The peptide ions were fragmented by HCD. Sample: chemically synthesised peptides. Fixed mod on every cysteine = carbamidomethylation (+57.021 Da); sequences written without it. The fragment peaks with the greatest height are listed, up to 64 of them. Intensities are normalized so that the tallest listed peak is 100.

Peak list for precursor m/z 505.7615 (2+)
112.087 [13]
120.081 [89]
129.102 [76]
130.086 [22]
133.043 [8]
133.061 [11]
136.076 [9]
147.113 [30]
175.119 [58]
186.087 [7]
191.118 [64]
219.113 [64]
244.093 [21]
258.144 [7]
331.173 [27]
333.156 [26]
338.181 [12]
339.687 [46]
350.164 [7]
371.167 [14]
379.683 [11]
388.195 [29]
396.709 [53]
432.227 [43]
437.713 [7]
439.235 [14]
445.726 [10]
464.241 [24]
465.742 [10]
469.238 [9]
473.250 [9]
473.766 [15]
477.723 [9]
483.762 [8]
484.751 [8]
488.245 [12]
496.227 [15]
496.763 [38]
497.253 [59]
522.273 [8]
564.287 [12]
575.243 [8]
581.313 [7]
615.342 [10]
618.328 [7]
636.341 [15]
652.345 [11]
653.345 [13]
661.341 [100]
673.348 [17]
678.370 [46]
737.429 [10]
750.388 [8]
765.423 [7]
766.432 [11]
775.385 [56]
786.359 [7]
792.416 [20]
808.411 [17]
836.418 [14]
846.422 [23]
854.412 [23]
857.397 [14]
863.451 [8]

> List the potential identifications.
1. FANPSRYR, near certain, 99%

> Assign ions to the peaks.
- Imm-R-NH3, 112.087
- Imm-F, 120.081
- Imm-Y, 136.076
- y1, 175.119
- internal-AN, 186.087
- a2, 191.118
- b2, 219.113
- y5-NH3++, 331.173
- b3, 333.156
- y2, 338.181
- y5++, 339.687
- y6-NH3++, 388.195
- y6++, 396.709
- y7++, 432.227
- precursor-H2O++, 496.763
- precursor-NH3++, 497.253
- y4-NH3, 564.287
- y4, 581.313
- y5-NH3, 661.341
- b6, 673.348
- y5, 678.370
- y6-NH3, 775.385
- y6, 792.416
- a7, 808.411
- b7, 836.418
- y7-NH3, 846.422
- y7, 863.451

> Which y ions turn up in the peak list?
y1, y2, y4, y5, y6 and y7.

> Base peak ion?
m/z 661.341: y5-NH3, the last 5 residues (PSRYR), charge 1+ after loss of ammonia.